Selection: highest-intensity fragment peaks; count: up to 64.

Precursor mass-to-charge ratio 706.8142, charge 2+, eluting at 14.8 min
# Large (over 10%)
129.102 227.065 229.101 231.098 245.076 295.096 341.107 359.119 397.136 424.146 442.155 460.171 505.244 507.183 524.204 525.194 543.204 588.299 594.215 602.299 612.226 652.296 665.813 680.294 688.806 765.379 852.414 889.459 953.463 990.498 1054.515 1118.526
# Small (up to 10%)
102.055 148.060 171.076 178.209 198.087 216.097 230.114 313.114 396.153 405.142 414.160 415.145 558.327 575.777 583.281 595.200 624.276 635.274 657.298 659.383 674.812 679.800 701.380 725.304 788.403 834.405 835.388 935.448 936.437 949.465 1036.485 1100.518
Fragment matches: [(148.060, "y1 +E"), (295.096, "y2 +M[Oxidation]"), (524.204, "y4 +TQ"), (652.296, "y5 +K"), (765.379, "y6 +I"), (852.414, "y7 +S"), (953.463, "y8 +T"), (1054.515, "y9 +T"), (245.076, "b2 +ED"), (359.119, "b3 +N"), (460.171, "b4 +T"), (1118.526, "b10"), (231.098, "y2-64"), (405.142, "y3-18"), (507.183, "y4-17"), (588.299, "y5-64"), (635.274, "y5-17"), (701.380, "y6-64"), (834.405, "y7-18"), (835.388, "y7-17"), (889.459, "y8-64"), (935.448, "y8-18"), (936.437, "y8-17"), (990.498, "y9-64"), (1036.485, "y9-18"), (575.777, "y10-18^2+"), (227.065, "b2-18"), (341.107, "b3-18"), (442.155, "b4-18"), (543.204, "b5-18"), (1100.518, "b10-18"), (624.276, "b11-18^2+"), (102.055, "a1"), (674.812, "precursor-64^2+"), (198.087, "internal NT-18"), (216.097, "internal NT"), (230.114, "internal TQ"), (505.244, "internal KTQM[Oxidation]")]
Hits:
  EDNTTSIKTQM[Oxidation]E, probability 0.99
Formula: C55H93N15O26S; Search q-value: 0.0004; Precursor neutral mass: 1411.614 Da

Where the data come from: Sample details: run type: standard; material: synthetic tryptic peptide pool. The fragmentation method was HCD, and the measurements were made on Orbitrap Fusion ETD. Material: synthetic peptides.